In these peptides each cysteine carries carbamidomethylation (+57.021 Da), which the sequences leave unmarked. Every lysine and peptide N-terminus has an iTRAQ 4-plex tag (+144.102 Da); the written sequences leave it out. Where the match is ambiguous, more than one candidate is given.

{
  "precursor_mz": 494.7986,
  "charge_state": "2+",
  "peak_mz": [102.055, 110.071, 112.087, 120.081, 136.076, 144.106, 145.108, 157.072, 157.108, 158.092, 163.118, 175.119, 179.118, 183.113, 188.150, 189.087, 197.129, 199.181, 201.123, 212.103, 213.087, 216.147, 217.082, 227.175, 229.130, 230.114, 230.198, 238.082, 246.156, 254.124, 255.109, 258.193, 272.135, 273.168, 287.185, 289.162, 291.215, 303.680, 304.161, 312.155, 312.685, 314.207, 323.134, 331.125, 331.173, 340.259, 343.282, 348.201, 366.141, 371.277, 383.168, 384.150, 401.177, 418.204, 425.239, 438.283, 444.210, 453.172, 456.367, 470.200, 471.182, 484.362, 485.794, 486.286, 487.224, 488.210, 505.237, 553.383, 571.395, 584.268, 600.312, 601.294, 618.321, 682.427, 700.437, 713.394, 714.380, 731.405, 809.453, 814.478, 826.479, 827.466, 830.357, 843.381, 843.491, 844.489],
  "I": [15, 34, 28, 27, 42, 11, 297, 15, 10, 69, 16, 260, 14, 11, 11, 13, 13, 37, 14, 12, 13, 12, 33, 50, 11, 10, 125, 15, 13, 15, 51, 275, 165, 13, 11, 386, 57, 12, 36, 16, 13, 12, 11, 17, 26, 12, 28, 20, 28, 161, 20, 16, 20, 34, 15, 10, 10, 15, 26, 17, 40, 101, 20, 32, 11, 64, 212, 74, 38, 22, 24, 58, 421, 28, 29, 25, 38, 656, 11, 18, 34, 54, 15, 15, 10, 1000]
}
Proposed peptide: LILSENR
Confidence in the match: 0.99
Also possible: -
Modified residues: only the fixed ones; Molecular formula: C40[13C]3H77N12[15N]O13; Explained intensity: 68%; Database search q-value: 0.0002; Protein match: Leucine rich repeat containing 37A (Lrrc37a, B1AWG4); Location: 2421-2427; Order taken from the database: none
Matched peaks:
y(6)	731.405
y(5)	618.321
y(2)	289.162
tag ion	145.108
b(1)	258.193
y(1)	175.119
y(4)	505.237
y(2)-NH3	272.135
b(2)	371.277
a(1)	230.198
b(3)	484.362
b(4)-H2O	553.383
y(1)-NH3	158.092
y(4)-NH3	488.210
y(5)-NH3	601.294
IL internal	227.175
b(4)	571.395
y(6)-NH3	714.380
IL-CO internal	199.181
y(3)	418.204
SE internal	217.082
parent-NH3++	486.286
b(5)	700.437
immonium R-NH3	112.087
b(5)-H2O	682.427
a(2)	343.282
a(3)	456.367
y(6)-H2O	713.394
y(5)-H2O	600.312
parent-H2O++	485.794
y(3)-NH3	401.177
b(6)	814.478
SEN internal	331.125
immonium E	102.055
LS internal	201.123
SE-CO internal	189.087
ILS internal	314.207
y(4)-H2O	487.224
LS-H2O internal	183.113
y(1)-H2O	157.108
LSEN internal	444.210

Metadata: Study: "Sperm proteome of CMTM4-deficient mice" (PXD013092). The biological material was derived from Mus musculus. Recorded for this sample: material: sperm; itraq mix: Cmtm4 knockout and wild type. The digesting enzyme was trypsin. The experiment used Q Exactive as its mass spectrometer.